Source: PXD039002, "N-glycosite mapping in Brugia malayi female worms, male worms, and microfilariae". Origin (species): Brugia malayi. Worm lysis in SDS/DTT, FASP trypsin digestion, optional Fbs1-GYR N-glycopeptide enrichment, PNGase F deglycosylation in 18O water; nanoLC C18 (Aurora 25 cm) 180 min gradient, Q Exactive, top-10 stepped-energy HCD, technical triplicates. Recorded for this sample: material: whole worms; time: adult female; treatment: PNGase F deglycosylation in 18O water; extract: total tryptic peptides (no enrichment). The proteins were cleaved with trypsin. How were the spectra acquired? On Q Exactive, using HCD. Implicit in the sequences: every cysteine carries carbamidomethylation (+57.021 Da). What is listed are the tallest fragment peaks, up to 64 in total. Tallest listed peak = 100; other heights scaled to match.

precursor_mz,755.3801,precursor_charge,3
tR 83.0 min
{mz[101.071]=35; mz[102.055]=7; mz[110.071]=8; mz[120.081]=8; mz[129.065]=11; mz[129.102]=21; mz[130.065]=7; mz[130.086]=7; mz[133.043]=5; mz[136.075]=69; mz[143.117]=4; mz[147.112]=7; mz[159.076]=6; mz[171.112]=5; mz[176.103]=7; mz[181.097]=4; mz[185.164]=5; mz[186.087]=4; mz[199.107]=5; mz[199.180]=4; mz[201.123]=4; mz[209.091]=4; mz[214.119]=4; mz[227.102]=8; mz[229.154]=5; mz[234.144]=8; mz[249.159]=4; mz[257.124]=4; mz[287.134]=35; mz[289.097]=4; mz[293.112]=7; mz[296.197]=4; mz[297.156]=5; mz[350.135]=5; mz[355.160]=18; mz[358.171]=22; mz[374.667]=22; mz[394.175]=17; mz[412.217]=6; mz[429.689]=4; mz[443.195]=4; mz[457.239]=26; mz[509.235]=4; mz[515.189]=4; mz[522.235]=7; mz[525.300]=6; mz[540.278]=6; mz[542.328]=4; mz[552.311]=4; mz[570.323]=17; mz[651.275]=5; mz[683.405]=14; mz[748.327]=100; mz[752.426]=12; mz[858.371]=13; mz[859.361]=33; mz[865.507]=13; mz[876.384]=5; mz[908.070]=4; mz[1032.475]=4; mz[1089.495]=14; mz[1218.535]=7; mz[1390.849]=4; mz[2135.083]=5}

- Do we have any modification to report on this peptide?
  No, none.

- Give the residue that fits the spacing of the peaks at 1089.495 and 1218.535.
  Subtraction gives 129.040, which matches the residue mass of glutamate (E) (129.043).

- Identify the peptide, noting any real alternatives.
  TGQAVIISIYEGGVQPEQCSK - 99%

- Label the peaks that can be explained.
  101.07 is immonium Q, 102.06 is immonium E, 129.10 is y1-H2O, 130.09 is y1-NH3, 133.04 is immonium C(cam), 136.08 is immonium Y, 143.12 is internal AV-CO, 147.11 is y1, 159.08 is b2, 171.11 is internal AV, 186.09 is internal GQ, 199.11 is internal PE-CO, 201.12 is internal IS, 209.09 is internal PE-H2O, 214.12 is internal GGV, 227.10 is internal PE, 234.14 is y2, 257.12 is internal GQA, 287.13 is b3, 289.10 is internal QC, 293.11 is internal YE, 350.14 is internal YEG, 355.16 is internal QPE, 358.17 is b4, 374.67 is y6++, 394.18 is y3, 429.69 is y7-H2O++, 457.24 is b5, 515.19 is internal PEQC, 522.24 is y4, 542.33 is a6, 552.31 is b6-H2O, 570.32 is b6, 651.28 is y5, 683.41 is b7, 748.33 is y6, 752.43 is b8-H2O, 858.37 is y7-H2O, 859.36 is y7-NH3, 865.51 is b9-H2O, 876.38 is y7, 1032.48 is y9, 1089.50 is y10, 1218.54 is y11

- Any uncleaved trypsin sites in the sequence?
  Missed cleavages: none.

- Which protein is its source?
  Profilin (A0A5S6PF87), residues 92 to 112 (not unique: other genes encoding it, 1).

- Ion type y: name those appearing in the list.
  y1, y2, y3, y4, y5, y6, y7, y9, y10 and y11.